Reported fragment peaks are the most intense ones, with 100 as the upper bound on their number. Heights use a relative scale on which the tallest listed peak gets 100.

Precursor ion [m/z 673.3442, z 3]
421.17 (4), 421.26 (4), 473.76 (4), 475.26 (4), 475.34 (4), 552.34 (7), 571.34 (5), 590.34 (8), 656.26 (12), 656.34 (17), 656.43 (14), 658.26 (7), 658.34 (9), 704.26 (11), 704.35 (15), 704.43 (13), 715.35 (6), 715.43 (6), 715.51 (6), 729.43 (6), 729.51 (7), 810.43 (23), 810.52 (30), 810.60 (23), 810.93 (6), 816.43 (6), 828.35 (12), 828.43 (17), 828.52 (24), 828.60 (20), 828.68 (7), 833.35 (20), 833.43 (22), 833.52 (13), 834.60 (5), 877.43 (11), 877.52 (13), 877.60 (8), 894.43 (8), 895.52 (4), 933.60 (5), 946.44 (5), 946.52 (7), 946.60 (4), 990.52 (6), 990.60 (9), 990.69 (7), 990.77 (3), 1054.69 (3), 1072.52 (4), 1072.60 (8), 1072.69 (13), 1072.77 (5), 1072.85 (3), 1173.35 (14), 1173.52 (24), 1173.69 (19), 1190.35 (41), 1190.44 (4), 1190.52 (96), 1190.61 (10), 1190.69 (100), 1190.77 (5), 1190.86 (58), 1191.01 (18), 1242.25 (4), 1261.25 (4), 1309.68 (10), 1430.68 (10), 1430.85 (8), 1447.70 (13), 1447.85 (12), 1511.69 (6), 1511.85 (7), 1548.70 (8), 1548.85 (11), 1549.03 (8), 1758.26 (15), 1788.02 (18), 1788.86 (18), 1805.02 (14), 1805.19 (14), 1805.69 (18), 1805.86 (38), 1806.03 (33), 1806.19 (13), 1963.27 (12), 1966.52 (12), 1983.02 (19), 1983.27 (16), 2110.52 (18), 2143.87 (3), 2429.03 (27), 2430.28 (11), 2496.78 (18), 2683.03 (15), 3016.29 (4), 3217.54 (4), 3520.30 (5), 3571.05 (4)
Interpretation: IVSVATSGIPFLENDDANR
Assignment confidence: 99%
Alternatives: n/a
Monoisotopic mass: 2017.0116 Da
Intensity explained: 26%
Bond coverage: 12 of 18
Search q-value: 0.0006
Protein: DNA-directed RNA polymerase subunit beta (rpoB, Q6MRX6)
Protein positions: 698-716
Neutral mass: 2017.011 Da
Peptide ends: one end was not made by the enzyme
Residues the ladder does not order: I1-V2, S3-V4, P10-F11, D16-R19
Labelled peaks:
- y8(2+), 473.76
- y4, 475.26
- b6, 571.34
- y5, 590.34
- b7, 658.34
- y6, 704.35
- b8, 715.43
- y15(2+), 810.52
- y7-17, 816.43
- b9, 828.52
- y7, 833.43
- y17-18(2+), 894.43
- y8, 946.52
- b11-18, 1054.69
- b11, 1072.69
- y10-17, 1173.52
- y10, 1190.69
- y13-17, 1430.68
- y13, 1447.70
- y14, 1548.85
- y17, 1805.86

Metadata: The study covers Mycoplasmoides genitalium G37 and Mycoplasma mycoides subsp. capri str. GM12. The sample: strain: JCVI-Syn3A; material: membrane-enriched cell fraction; genotype: synthetic minimal genome; medium: SP4 medium with 3 mg/mL maltose; time: stationary phase; extract: trypsin/Lys-C digest, C18 cleanup. Digestion was done with trypsin. The experiment used LTQ Orbitrap Velos Pro as its mass spectrometer. Fragments were measured at unit resolution, so match them within 0.5 m/z.